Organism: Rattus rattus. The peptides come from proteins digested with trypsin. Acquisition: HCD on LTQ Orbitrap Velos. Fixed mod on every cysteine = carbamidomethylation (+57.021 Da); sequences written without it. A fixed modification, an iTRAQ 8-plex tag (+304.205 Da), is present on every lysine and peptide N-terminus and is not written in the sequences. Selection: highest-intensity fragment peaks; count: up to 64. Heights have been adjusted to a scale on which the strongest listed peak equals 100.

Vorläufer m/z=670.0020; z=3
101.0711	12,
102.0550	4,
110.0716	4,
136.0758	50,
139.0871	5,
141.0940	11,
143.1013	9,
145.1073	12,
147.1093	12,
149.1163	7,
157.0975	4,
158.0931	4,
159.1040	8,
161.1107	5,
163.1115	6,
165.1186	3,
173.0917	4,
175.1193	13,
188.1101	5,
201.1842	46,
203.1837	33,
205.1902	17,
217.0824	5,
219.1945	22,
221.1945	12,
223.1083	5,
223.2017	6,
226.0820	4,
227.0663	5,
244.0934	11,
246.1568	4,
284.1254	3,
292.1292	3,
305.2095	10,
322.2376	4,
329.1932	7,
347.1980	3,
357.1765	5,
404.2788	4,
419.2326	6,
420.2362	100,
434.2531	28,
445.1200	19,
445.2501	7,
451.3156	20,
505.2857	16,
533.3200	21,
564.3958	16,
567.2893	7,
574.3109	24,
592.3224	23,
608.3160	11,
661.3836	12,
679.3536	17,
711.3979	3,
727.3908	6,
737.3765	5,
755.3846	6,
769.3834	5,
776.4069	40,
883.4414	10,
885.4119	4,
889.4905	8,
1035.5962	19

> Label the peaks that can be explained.
y1 +R = 175.12; y2 +A = 246.16; y3 +T = 347.20; y5 +GY = 567.29; y7 +TT = 769.38; b1 +E = 434.25; b2 +A = 505.29; b3 +S = 592.32; b4 +Y = 755.38; b5 +Q = 883.44; y1-NH3 = 158.09; y3-H2O = 329.19; b3-H2O = 574.31; b4-H2O = 737.38; a4 = 727.39; internal LQD = 357.18; Imm-Q = 101.07; Imm-E = 102.06; Imm-Y = 136.08; cleaved tag = 305.21

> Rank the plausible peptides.
EASYQLQDTTGYTAR
ID confidence: almost certain, 99%

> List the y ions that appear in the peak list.
y1, y2, y3, y5 and y7.

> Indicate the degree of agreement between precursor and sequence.
Error in ppm: -0.5 (calculated m/z 670.0023).